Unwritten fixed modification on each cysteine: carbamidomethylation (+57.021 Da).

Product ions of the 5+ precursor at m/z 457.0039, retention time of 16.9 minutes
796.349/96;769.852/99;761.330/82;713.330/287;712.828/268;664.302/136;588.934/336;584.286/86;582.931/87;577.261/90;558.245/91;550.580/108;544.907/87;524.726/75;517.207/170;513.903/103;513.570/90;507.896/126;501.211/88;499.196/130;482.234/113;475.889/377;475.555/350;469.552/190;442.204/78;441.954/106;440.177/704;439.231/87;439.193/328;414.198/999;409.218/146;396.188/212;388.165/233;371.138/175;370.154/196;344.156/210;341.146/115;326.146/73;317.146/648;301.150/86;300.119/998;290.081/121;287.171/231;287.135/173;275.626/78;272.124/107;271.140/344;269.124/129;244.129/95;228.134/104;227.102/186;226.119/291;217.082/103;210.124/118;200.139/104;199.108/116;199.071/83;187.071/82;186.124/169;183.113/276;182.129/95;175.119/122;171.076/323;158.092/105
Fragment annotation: y4 at 558.245 | y6 +TH at 796.349 | y9++ +KDK at 584.286 | y10++ +C at 664.302 | y11++ +P at 712.828 | y11+++ at 475.555 | y12++ +N at 769.852 | y12+++ at 513.570 | y14+++ +PE at 588.934 | b2 +QV at 228.134 | b3 +C at 388.165 | b4 +E at 517.207 | y12-NH3++ at 761.330 | b2-H2O at 210.124 | b3-H2O at 370.154 | b3-NH3 at 371.138 | b4-H2O at 499.196 | a2 at 200.139 | internal PEN at 341.146 | internal DKTH at 482.234 | internal PCKD at 501.211 | y11+++ isotope at 475.889 | y12+++ isotope at 513.903 | y11++ isotope at 713.330
Sequences that fit:
#1 QVCEPENPCKDKTHNCHK (prob. 99%)
Modifications: only the fixed ones
Formula: C91H145N31O32S3
Bonds covered: 9 of 17
Source protein: Thrombospondin-2 (THBS2, P35442)
Position in protein: 644-661
Taxon: Homo sapiens
Residues whose order the peaks leave open: Q1-V2, P5-E6, K10-K12, T13-H14, N15-K18

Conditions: The sample was prepared from Homo sapiens. The protease used was trypsin. The measurements used Orbitrap Fusion Lumos as the mass spectrometer and HCD for fragmentation.